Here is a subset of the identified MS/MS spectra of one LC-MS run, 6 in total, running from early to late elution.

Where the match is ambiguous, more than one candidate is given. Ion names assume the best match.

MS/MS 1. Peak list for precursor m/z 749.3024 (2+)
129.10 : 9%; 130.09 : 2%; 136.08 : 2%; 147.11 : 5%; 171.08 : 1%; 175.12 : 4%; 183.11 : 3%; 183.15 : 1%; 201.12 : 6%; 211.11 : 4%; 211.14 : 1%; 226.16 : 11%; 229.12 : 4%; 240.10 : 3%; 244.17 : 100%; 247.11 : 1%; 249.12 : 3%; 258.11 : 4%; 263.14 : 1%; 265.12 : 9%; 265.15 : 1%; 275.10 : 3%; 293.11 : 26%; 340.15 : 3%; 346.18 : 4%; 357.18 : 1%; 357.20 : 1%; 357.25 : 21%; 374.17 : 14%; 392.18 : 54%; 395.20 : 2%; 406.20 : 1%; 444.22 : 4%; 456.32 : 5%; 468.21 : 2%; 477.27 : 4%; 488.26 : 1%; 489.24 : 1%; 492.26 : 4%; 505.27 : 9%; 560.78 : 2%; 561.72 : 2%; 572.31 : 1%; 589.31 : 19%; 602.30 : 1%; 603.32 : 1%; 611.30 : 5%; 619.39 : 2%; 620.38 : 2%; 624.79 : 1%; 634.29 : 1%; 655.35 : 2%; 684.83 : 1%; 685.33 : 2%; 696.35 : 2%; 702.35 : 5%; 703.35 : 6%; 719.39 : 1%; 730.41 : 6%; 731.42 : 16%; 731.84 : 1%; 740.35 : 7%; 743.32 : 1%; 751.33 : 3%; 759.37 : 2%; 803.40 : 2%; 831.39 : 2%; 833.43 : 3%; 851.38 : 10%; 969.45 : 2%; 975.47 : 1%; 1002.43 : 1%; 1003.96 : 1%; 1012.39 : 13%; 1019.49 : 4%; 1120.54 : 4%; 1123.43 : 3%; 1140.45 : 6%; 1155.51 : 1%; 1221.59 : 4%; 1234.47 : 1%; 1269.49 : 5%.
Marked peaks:
mz,ion
136.08,Imm-Y
175.12,y1
201.12,a2
211.11,b2-H2O
229.12,b2
340.15,b3-H2O
395.20,y3
468.21,b4-H2O
492.26,y4
561.72,y9-H2O²⁺
589.31,y5
851.38,y7
1012.39,y8
1123.43,y9-NH3
1140.45,y9
1269.49,y10
Putative peptide: EVEQC[+58.0055]TC[+58.0055]PPGYR (probable)
Precursor neutral mass: 1496.590 Da

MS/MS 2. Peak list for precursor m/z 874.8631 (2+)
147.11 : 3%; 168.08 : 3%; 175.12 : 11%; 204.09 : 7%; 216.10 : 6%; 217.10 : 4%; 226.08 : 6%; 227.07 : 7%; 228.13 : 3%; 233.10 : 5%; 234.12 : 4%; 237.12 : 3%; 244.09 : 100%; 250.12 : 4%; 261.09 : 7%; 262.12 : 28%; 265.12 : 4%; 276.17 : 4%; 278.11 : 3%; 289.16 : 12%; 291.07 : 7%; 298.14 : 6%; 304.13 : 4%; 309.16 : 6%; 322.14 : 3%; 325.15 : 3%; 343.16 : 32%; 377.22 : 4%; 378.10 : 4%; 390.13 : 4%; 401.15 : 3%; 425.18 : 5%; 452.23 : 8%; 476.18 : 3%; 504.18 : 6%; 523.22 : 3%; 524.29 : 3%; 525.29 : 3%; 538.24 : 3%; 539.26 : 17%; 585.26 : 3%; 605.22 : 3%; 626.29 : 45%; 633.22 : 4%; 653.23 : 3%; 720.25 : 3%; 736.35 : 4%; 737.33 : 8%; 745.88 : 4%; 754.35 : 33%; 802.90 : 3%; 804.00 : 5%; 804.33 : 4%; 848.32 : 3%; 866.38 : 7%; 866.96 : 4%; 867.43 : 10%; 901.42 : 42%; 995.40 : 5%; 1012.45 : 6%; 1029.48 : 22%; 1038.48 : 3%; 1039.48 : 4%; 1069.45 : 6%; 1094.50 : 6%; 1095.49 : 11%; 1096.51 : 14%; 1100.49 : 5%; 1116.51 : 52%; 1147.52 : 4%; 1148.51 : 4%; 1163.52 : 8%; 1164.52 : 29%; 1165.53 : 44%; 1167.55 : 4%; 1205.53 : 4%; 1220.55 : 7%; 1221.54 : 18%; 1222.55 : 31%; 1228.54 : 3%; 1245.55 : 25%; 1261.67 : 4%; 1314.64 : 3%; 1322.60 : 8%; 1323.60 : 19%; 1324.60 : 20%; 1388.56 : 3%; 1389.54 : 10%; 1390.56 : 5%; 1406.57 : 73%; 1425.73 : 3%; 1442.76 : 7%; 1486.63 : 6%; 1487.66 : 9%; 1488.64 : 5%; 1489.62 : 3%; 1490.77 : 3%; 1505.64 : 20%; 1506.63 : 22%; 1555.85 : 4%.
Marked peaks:
mz,ion
175.12,y1
216.10,a2
226.08,b2-H2O
227.07,b2-NH3
228.13,QV internal
233.10,VC[+58.0055]-CO internal
244.09,b2
250.12,YN-CO internal
261.09,VC[+58.0055] internal
278.11,YN internal
289.16,y2
291.07,C[+58.0055]E internal
325.15,b3-H2O
343.16,b3
378.10,C[+58.0055]ES internal
390.13,VC[+58.0055]E internal
452.23,y3
476.18,a4
504.18,b4
539.26,y4
605.22,a5
626.29,y5
633.22,b5
720.25,b6
736.35,y6-H2O
754.35,y6
901.42,y7
1012.45,y8-NH3
1029.48,y8
1116.51,y9
1228.54,y10-NH3
1245.55,y10
1388.56,y11-H2O
1389.54,y11-NH3
1390.56,y11-NH3 M+1
1406.57,y11
1505.64,y12
1506.63,y12 M+1
Putative peptide: DQVC[+58.0055]ESQFQSSYNR (probable)
Precursor neutral mass: 1747.712 Da

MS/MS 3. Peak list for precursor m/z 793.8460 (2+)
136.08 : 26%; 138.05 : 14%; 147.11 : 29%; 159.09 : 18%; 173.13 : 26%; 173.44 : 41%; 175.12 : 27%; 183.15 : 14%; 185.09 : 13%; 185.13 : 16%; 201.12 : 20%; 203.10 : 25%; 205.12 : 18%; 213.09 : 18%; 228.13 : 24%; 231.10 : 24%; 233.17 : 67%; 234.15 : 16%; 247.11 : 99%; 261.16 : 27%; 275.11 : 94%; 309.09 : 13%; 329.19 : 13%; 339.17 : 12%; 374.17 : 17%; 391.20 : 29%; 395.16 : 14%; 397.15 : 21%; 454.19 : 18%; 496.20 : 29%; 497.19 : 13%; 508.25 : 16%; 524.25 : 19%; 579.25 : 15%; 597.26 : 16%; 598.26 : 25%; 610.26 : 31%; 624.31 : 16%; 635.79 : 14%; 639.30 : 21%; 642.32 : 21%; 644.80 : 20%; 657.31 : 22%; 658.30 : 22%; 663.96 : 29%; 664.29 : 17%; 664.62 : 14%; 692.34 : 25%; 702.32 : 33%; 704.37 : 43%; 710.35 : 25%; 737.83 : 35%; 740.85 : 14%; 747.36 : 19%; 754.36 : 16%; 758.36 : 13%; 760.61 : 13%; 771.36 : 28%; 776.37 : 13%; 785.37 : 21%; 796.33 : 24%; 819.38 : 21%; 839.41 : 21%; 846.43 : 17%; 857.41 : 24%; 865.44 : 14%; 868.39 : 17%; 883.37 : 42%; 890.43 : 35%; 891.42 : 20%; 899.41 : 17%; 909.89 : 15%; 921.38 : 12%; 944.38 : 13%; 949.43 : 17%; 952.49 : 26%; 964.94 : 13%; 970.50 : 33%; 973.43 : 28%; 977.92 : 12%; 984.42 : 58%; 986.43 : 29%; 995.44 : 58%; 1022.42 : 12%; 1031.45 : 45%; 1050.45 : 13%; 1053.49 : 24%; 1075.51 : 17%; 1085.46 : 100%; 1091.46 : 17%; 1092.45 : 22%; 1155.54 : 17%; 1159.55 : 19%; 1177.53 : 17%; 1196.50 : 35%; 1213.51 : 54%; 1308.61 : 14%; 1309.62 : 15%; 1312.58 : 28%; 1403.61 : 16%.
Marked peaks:
mz,ion
147.11,y1
159.09,Imm-W
234.15,y2
247.11,a2
275.11,b2
329.19,VQT internal
374.17,b3
395.16,y3
598.26,y10-H2O²⁺
610.26,y5
796.33,y6
883.37,y7
984.42,y8
1085.46,y9
1196.50,y10-NH3
1213.51,y10
1312.58,y11
Putative peptide: C[+58.0055]IVQTTSWSQC[+58.0055]SK (probable)
Precursor neutral mass: 1585.677 Da

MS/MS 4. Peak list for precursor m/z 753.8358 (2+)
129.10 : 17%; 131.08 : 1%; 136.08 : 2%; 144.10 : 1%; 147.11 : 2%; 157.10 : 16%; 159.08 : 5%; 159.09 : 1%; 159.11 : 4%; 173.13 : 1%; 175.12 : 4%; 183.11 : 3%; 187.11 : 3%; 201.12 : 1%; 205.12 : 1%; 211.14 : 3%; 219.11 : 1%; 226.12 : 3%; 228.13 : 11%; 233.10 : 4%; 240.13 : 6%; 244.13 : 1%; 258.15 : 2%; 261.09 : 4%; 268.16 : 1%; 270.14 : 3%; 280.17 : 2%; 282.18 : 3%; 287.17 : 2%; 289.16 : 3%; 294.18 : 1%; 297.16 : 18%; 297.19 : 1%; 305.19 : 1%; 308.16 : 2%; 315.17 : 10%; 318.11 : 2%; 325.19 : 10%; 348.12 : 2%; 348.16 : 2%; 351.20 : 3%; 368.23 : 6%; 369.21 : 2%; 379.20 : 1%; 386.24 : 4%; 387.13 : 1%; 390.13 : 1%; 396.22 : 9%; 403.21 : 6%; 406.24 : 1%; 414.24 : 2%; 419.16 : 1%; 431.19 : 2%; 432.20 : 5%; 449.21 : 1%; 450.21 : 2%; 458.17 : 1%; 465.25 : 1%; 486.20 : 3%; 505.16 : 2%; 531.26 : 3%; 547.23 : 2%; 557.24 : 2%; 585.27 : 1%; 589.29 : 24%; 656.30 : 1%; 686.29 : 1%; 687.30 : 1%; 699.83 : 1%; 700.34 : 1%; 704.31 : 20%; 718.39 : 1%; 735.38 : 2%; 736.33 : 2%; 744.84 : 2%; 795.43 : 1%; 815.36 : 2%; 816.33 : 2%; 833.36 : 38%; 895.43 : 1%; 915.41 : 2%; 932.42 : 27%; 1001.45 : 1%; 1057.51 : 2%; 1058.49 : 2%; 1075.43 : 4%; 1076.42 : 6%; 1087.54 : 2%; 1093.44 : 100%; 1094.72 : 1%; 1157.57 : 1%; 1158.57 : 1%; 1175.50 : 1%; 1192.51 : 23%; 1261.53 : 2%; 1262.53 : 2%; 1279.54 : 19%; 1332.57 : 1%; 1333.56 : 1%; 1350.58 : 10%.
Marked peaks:
mz,ion
129.10,a2
131.08,AS-CO internal
157.10,b2
159.08,AS internal
159.09,Imm-W
159.11,SV-CO internal
175.12,y1
187.11,SV internal
228.13,b3
233.10,VC[+58.0055]-CO internal
240.13,VAS-H2O internal
258.15,VAS internal
261.09,VC[+58.0055] internal
287.17,a4
289.16,y2
297.16,b4-H2O
315.17,b4
348.12,SVC[+58.0055] internal
386.24,a5
390.13,C[+58.0055]VE internal
396.22,b5-H2O
403.21,y3
414.24,b5
419.16,ASVC[+58.0055] internal
505.16,C[+58.0055]VED internal
547.23,y8²⁺
557.24,b6-H2O
589.29,y4
656.30,b7-H2O
704.31,y5
744.84,precursor-H2O²⁺
816.33,y6-NH3
833.36,y6
932.42,y7
1075.43,y8-H2O
1076.42,y8-NH3
1093.44,y8
1192.51,y9
1261.53,y10-H2O
1262.53,y10-H2O M+1
1279.54,y10
1350.58,y11
Putative peptide: GVASVC[+58.0055]VEDWNNR (probable)
Precursor neutral mass: 1505.657 Da

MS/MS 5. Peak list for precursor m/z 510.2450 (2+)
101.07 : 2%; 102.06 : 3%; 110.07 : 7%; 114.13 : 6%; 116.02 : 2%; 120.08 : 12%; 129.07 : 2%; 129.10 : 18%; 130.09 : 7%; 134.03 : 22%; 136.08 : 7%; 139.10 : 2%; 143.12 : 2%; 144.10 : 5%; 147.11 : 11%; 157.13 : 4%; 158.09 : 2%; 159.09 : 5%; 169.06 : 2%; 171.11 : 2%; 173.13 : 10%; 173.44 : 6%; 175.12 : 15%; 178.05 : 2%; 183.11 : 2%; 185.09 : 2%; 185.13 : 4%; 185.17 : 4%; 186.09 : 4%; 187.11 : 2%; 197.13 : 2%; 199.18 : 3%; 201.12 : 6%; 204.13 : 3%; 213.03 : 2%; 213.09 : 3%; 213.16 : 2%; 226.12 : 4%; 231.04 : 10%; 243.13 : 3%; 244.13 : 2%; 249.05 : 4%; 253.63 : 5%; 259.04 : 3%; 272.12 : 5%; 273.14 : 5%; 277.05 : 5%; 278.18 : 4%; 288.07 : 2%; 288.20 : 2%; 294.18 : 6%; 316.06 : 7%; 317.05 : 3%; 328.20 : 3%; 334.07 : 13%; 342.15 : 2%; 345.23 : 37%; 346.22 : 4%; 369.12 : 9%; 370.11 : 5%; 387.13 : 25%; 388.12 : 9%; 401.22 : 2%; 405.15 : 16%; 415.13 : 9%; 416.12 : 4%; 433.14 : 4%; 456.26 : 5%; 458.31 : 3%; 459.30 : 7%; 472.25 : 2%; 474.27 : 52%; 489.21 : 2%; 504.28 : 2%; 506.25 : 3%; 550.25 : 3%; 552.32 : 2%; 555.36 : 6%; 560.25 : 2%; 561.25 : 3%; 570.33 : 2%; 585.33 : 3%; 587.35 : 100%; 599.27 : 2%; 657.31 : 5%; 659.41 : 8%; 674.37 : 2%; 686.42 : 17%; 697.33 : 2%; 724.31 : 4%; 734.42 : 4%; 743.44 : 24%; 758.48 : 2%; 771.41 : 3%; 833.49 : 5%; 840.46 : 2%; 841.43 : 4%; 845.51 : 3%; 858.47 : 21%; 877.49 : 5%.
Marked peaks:
mz,ion
101.07,Imm-Q
129.10,y1-H2O
130.09,y1-NH3
134.03,a1
147.11,y1
231.04,b2-H2O
249.05,b2
272.12,SPS internal
294.18,y5²⁺
405.15,a4
415.13,b4-H2O
433.14,b4
459.30,y4
570.33,y5-NH3
587.35,y5
674.37,y6
840.46,y8-H2O
841.43,y8-NH3
858.47,y8
Putative peptide: C[+58.0055]SPSQPSKK (probable)
Precursor neutral mass: 1018.475 Da

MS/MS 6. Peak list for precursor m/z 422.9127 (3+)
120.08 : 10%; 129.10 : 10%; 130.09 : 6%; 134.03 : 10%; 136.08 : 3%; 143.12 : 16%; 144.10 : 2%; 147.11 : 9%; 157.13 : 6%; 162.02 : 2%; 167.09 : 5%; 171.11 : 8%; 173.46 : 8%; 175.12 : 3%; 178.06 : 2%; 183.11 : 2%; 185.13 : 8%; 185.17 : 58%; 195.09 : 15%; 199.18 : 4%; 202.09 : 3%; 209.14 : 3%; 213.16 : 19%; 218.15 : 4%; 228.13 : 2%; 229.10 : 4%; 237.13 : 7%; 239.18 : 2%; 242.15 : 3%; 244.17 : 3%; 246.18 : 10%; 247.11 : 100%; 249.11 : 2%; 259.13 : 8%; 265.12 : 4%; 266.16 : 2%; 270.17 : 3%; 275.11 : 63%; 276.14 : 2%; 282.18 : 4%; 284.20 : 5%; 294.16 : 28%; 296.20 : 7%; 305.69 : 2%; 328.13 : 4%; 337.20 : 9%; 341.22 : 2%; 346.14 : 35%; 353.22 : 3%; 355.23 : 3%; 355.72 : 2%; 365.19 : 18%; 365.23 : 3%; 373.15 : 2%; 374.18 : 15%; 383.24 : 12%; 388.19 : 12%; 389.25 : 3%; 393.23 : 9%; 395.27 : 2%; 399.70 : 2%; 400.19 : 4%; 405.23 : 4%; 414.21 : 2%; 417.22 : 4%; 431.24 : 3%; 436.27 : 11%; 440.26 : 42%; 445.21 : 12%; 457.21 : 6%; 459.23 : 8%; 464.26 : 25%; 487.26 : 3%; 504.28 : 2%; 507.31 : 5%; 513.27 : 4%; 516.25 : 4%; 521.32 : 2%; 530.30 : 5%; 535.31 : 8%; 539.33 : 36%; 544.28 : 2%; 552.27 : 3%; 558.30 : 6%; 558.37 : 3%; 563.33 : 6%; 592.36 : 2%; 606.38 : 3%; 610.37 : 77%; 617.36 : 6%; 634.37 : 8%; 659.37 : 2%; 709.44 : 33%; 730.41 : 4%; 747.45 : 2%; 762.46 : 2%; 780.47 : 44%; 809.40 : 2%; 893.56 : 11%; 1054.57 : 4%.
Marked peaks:
mz,ion
129.10,y1-H2O
130.09,y1-NH3
147.11,y1
185.17,a2
213.16,b2
228.13,AVG internal
242.15,AVA internal
246.18,y2
270.17,y5²⁺
284.20,LAV internal
294.16,VGH internal
305.69,y6²⁺
341.22,AVAV internal
346.14,C[+58.0055]LA internal
365.19,AVGH internal
365.23,y3-H2O
374.18,b3
383.24,y3
388.19,LC[+58.0055]L internal
393.23,VGHV internal
440.26,y4
445.21,C[+58.0055]LAV internal
459.23,LC[+58.0055]LA internal
487.26,b4
530.30,a5
539.33,y5
558.30,b5
610.37,y6
709.44,y7
780.47,y8
893.56,y9
1054.57,y10
Putative peptide: VLC[+58.0055]LAVAVGHVK (probable)
Precursor neutral mass: 1265.716 Da

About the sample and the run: Origin (species): Mus musculus. Extracellular vesicles were isolated from embryonic day 10.5 placentas of control mice and mice with a uterine-specific Nodal knockout. Proteomes of the vesicles were compared to see whether they reflect impaired placentation and midgestational pregnancy complications. EVs from digested placenta isolated by size exclusion chromatography; proteins stacked in SDS-PAGE gel band, reduced, alkylated, trypsin digested; nanoLC EASY-Spray C18, 3 h gradient, Orbitrap Fusion, HCD. Recorded for this sample: material: placental extracellular vesicles; time: embryonic day 10.5; extract: size exclusion chromatography EVs, gel band. Cleaved with trypsin. Acquired on Orbitrap Fusion.